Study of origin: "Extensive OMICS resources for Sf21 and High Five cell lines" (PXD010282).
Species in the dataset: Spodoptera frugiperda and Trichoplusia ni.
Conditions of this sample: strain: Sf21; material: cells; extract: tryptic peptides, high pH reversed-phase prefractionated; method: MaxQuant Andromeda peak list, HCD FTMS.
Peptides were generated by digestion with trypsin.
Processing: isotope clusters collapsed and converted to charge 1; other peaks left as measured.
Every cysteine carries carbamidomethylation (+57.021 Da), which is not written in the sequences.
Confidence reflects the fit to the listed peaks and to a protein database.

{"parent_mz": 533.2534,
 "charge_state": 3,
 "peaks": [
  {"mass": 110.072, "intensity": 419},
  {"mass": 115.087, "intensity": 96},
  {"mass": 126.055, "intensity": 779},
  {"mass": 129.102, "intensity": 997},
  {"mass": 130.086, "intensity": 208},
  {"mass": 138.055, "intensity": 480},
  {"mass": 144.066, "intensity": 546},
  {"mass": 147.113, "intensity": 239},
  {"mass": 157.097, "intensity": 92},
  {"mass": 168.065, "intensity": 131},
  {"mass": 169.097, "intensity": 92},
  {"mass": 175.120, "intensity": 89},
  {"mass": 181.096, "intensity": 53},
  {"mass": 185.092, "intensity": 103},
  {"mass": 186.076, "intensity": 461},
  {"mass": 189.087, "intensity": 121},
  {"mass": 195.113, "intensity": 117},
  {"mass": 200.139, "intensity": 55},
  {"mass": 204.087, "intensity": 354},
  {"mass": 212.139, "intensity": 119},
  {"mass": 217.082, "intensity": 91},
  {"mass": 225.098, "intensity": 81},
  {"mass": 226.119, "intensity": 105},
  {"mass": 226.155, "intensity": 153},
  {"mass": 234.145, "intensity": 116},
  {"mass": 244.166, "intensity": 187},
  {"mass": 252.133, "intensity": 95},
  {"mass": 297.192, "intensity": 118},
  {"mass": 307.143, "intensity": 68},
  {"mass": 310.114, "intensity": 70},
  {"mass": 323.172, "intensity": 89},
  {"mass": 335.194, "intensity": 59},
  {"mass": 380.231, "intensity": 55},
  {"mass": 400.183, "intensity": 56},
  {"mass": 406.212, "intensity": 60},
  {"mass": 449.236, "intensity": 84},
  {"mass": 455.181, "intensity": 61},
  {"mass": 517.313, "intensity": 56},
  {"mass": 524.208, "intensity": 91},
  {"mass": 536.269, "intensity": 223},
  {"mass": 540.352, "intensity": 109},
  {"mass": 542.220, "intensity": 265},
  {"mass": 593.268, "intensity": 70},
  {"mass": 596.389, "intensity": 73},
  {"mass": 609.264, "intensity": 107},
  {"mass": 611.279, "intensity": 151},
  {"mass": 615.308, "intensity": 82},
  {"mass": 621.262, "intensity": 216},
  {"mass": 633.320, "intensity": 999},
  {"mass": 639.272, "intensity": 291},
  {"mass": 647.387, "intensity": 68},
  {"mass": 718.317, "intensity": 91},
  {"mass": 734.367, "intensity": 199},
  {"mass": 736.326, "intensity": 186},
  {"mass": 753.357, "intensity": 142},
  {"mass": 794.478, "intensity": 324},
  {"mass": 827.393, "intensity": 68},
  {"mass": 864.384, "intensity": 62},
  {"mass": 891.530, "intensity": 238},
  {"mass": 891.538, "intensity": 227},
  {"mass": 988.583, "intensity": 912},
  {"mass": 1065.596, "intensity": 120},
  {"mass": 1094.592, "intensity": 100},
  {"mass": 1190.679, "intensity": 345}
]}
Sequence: DTTHSPPQTPSNTSK (confident, 99%)
Molecular formula: C65H104N20O27 | Monoisotopic mass: 1596.7380 Da | Mass error: +0.2 ppm | Backbone bonds with an ion: 11 of 14 | Precursor neutral mass: 1596.738 Da | Residues the ladder does not order: D1-T2, T3-S5
Fragment annotation:
  147.113 y1
  234.145 y2
  335.194 y3
  449.236 y4
  536.269 y5
  633.320 y6
  734.367 y7
  217.082 b2
  542.220 b5
  639.272 b6
  736.326 b7
  864.384 b8
  129.102 y1-H2O
  130.086 y1-NH3
  615.308 y6-H2O
  524.208 b5-H2O
  621.262 b6-H2O
  718.317 b7-H2O
  189.087 a2
  611.279 a6
  323.172 int PPQ
  400.183 int TPSN
  110.072 imm(H)